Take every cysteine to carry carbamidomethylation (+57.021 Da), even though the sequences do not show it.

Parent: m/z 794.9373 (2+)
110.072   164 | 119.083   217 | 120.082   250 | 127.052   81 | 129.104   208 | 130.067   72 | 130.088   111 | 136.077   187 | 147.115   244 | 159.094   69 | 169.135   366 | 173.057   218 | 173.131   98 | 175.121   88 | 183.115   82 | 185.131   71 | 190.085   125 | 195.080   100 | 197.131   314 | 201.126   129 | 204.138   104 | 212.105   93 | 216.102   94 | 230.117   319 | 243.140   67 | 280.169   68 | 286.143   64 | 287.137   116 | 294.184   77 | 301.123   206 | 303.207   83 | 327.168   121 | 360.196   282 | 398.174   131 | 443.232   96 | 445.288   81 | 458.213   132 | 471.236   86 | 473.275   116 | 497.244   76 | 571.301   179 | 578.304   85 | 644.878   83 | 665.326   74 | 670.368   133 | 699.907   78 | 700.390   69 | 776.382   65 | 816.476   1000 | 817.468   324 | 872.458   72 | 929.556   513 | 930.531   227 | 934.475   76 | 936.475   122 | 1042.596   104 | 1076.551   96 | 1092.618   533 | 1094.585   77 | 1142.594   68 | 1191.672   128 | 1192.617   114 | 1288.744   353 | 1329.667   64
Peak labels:
129.104 y1-H2O
130.088 y1-NH3
136.077 imm Y
147.115 y1
173.057 b2
301.123 b3
327.168 internal PTQ
360.196 internal PVY
398.174 b4
458.213 internal PTQM
473.275 y4-NH3
497.244 b5
571.301 internal PTQML
644.878 y11^2
670.368 internal PTQMLV
699.907 y12-H2O^2
700.390 y12-NH3^2
816.476 y7
929.556 y8
1092.618 y9
1191.672 y10
1288.744 y11
Peptide matches: {"GDQPVYLPTQMLVK": "99%"}
PTMs: none
Calculated monoisotopic mass: 1587.8331 Da
Matched intensity: 50%
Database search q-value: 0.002
Source protein: Tyrosine-protein kinase receptor UFO (AXL, P30530)
Protein positions: 638-651
Species: Homo sapiens
Measured neutral mass: 1587.860 Da
Cleavage: one end was not made by the enzyme
Stretches of unproven order: G1-D2, P8-V13

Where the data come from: Biological source: Homo sapiens. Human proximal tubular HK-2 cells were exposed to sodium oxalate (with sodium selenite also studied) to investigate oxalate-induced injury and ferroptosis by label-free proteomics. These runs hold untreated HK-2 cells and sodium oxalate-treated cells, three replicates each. The sample: strain: HK-2; material: cells. Protein digestion was performed with trypsin. The measurements used Q Exactive as the mass spectrometer and HCD for fragmentation.